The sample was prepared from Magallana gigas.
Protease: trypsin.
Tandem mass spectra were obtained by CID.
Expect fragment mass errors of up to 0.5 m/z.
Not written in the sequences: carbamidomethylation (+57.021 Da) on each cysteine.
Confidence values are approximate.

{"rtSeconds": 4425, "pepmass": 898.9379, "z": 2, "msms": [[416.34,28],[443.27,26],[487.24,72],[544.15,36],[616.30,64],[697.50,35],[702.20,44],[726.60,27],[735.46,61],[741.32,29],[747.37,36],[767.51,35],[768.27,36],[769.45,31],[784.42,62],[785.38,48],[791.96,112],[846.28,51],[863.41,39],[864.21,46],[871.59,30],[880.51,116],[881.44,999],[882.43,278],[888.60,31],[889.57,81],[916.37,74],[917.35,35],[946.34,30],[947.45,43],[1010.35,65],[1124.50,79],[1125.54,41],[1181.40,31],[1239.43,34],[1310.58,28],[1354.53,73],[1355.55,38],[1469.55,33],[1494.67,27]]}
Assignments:
| m/z | ion |
|---|---|
| 416.34 | y3 |
| 487.24 | y4 |
| 616.30 | y5 |
| 784.42 | y7 |
| 881.44 | y8 |
| 1010.35 | y9 |
| 1124.50 | y10 |
| 1239.43 | y11 |
| 1354.53 | y12 |
| 1469.55 | y13 |
| 735.46 | y13 2+ |
| 791.96 | y14 2+ |
| 443.27 | b4 |
| 916.37 | b8 |
| 1181.40 | b11 |
| 1310.58 | b12 |
| 1494.67 | b14 |
| 863.41 | y8-H2O |
| 889.57 | parent-H2O 2+ |
| 882.43 | y8 isotope |
| 917.35 | b8 isotope |
| 1125.54 | y10 isotope |
| 1355.55 | y12 isotope |
Interpretation: ITIDN[Deamidated]DNEPPAEAIQR 70% or ITIDNDN[Deamidated]EPPAEAIQR 25%
The site of the modification is ambiguous.